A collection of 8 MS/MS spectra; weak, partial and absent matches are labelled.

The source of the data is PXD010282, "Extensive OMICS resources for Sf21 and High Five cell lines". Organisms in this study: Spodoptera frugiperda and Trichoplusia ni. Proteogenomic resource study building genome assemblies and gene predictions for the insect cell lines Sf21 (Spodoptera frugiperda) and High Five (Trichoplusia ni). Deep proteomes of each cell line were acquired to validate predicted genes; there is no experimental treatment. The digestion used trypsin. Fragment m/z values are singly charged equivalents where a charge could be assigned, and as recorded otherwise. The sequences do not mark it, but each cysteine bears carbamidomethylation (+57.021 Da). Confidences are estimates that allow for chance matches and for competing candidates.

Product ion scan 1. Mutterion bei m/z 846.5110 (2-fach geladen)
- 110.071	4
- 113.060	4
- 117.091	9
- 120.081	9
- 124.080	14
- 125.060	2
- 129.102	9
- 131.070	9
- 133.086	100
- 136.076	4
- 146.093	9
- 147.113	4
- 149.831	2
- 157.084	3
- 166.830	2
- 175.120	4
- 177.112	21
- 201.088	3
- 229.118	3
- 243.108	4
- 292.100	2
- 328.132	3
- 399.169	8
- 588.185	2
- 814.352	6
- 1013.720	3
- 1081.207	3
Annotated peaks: no assignments
Assignment: no peptide assigned

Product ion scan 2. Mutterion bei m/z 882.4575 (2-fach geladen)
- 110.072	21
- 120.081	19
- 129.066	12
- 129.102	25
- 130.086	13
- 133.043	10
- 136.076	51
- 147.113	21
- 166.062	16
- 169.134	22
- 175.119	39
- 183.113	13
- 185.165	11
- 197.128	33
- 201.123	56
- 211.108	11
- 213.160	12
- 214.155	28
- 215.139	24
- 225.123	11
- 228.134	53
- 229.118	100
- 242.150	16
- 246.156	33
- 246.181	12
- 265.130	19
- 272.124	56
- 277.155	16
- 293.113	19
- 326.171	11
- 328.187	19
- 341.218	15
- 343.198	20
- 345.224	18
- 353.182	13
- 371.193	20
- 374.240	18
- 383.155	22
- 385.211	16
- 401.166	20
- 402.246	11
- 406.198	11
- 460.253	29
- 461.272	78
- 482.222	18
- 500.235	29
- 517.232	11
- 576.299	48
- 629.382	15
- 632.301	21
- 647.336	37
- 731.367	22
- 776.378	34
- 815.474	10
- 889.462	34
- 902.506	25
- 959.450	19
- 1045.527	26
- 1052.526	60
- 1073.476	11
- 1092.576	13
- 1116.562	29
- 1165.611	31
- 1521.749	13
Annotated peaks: no assignments
Assignment: no peptide assigned

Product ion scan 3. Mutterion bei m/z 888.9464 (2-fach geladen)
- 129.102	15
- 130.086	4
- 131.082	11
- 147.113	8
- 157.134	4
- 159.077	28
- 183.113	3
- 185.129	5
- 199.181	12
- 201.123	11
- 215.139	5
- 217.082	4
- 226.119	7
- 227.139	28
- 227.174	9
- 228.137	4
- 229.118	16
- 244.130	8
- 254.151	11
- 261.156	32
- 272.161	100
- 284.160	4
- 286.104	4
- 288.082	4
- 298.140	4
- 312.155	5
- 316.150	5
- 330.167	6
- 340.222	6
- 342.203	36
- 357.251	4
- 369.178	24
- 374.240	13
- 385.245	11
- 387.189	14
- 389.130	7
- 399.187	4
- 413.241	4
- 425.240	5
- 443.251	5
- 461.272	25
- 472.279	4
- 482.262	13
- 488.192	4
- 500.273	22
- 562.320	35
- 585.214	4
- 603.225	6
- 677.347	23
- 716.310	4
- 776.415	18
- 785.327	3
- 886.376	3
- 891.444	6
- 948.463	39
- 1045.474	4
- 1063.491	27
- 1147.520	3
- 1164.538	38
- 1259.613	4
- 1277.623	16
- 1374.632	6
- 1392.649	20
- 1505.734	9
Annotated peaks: no assignments
Assignment: none found

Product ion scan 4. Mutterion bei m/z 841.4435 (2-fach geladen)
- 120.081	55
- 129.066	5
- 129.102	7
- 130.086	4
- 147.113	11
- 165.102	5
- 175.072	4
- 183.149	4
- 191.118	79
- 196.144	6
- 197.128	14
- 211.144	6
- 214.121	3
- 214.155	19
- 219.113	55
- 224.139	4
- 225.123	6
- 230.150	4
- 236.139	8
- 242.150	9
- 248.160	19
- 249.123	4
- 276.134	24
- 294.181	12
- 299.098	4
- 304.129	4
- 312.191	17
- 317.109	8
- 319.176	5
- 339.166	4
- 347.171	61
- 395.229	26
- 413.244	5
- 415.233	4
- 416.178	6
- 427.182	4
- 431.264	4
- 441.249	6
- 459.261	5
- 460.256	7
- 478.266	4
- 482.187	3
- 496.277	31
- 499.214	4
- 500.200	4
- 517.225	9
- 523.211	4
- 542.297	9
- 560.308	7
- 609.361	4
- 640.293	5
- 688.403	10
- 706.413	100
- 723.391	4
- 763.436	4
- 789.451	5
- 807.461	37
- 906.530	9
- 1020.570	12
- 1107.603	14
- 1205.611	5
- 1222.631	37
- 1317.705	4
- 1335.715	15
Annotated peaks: no assignments
Assignment: unidentified

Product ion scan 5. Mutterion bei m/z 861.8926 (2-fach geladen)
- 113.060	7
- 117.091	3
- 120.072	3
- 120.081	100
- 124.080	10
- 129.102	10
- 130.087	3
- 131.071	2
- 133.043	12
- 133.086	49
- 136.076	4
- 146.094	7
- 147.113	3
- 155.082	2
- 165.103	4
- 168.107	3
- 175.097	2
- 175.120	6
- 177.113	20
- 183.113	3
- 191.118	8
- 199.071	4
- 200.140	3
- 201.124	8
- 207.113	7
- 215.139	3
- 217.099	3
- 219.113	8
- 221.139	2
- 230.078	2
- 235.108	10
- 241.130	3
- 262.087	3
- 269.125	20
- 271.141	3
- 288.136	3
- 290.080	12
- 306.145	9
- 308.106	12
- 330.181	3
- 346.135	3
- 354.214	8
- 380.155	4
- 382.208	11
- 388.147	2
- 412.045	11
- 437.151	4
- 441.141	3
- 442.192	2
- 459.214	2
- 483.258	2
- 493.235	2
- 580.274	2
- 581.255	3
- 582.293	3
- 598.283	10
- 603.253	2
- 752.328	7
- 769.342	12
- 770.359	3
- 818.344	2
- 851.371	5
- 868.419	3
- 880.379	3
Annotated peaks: no assignments
Assignment: not identified

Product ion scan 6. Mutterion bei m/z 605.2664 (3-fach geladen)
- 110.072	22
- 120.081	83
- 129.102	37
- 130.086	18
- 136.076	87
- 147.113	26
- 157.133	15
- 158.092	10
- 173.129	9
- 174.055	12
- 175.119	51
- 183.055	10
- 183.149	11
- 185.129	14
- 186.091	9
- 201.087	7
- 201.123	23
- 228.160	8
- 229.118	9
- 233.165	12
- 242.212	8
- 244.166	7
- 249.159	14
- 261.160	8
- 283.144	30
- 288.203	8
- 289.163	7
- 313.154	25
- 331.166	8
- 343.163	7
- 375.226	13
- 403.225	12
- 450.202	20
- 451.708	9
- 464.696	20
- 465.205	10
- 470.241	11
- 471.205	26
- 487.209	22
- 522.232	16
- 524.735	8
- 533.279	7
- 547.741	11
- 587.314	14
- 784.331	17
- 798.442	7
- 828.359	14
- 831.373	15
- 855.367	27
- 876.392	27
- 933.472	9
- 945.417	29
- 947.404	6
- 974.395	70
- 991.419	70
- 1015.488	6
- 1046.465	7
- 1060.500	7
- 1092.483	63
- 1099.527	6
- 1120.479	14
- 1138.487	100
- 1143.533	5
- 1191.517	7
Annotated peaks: no assignments
Assignment: unidentified

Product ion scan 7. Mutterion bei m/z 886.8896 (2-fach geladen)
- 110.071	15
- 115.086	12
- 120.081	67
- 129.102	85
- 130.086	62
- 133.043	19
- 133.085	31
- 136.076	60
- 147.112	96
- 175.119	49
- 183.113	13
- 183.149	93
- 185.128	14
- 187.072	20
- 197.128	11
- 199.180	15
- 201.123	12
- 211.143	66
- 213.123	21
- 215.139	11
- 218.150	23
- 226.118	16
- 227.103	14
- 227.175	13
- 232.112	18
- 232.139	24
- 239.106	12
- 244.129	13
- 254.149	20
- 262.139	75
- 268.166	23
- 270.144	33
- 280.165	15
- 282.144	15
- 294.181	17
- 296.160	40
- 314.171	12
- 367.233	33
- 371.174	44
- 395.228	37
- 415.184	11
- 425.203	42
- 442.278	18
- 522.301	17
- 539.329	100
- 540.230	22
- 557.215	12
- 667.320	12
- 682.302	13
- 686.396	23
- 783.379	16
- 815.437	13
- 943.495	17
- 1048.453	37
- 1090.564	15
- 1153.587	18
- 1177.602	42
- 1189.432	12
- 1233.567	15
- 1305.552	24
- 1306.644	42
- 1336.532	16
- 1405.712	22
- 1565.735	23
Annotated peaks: no assignments
Assignment: unidentified

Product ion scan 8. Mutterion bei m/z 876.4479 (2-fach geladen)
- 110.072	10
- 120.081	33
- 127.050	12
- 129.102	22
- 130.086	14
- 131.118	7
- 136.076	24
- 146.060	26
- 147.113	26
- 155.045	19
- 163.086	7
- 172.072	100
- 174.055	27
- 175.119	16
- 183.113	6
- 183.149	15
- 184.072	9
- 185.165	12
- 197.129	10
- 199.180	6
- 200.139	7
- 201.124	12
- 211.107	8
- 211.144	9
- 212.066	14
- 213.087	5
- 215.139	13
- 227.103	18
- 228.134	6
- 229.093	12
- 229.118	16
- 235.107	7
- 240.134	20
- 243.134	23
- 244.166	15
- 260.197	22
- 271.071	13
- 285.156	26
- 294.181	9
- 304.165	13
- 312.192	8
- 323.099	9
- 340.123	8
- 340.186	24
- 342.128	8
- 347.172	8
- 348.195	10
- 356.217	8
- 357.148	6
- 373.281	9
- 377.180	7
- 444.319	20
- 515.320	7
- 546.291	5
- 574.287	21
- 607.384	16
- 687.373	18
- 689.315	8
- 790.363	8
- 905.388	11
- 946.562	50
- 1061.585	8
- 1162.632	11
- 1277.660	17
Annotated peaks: no assignments
Assignment: none found